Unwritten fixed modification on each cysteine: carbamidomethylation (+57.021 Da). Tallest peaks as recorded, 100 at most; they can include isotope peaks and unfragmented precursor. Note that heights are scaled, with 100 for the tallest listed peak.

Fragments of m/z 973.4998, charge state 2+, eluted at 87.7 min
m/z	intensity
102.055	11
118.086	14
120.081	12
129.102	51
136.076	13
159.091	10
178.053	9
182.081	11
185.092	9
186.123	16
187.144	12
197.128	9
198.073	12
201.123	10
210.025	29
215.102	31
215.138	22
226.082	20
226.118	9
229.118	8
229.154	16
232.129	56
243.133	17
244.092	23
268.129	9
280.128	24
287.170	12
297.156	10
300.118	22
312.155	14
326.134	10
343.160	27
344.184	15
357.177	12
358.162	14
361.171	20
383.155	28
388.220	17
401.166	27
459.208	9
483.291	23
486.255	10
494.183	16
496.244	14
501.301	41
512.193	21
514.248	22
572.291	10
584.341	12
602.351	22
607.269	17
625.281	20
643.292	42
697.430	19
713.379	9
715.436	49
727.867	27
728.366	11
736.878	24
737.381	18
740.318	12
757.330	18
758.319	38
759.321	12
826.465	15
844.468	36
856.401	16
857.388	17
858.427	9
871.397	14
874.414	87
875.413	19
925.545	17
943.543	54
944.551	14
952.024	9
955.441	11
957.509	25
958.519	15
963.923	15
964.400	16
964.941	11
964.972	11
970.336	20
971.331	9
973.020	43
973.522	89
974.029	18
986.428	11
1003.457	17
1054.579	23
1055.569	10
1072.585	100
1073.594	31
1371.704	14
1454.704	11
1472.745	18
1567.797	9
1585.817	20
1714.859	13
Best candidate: TGKTITLEVEPSDTIENV
Reliability: very high, 99%
Could also be: none close
PTMs: none
Calculated monoisotopic mass: 1944.9892 Da
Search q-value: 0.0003
Precursor neutral mass: 1944.985 Da
Specificity: one end was not made by the enzyme
Order not fixed by the main ion series: T1-K3, P11-D13
Ion assignments:
1072.59	b10
874.41	y8
232.13	y2
943.54	b9
715.44	b7
643.29	int. PSDTIE
501.30	b5
844.47	b8
215.10	y2-NH3
1073.59	b10 M+1
727.87	b14-H2O 2+
343.16	y3-H2O
401.17	int. PSDT
736.88	b14 2+
244.09	int. EN
1054.58	b10-H2O
483.29	b5-H2O
300.12	int. PSD
215.14	int. TI
514.25	int. PSDTI
602.35	b6
226.08	int. EN-H2O
1585.82	b15
361.17	y3
875.41	y8 M+1
697.43	b7-H2O
1472.75	b14
737.38	b14 2+ M+1
925.55	b9-H2O
1003.46	y9
243.13	int. LE
388.22	b4
857.39	y8-NH3
856.40	y8-H2O
186.12	int. GK
344.18	int. TLE
826.47	b8-H2O
358.16	int. EVE
944.55	b9 M+1
1371.70	b13
118.09	y1
1714.86	b16
187.14	int. TI-CO
287.17	b3
584.34	b6-H2O
357.18	int. IEN
986.43	y9-NH3
728.37	b14-H2O 2+ M+1
102.06	E immonium
201.12	int. EV-CO
1055.57	b10-NH3
197.13	int. TI-H2O
185.09	int. PS
1567.80	b15-H2O
459.21	int. DTIE
229.12	int. EV

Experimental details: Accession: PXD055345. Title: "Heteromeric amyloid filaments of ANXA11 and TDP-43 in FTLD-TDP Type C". Taxon: Homo sapiens. Sample details: material: prefrontal cortex, sarkosyl-insoluble filament extract; clinical group: FTLD-TDP type C; extract: sarkosyl-insoluble, chymotrypsin digest; fraction: 1. Proteins were proteolysed with chymotrypsin. Peptides were fragmented with HCD and the spectra were recorded on Q Exactive Plus.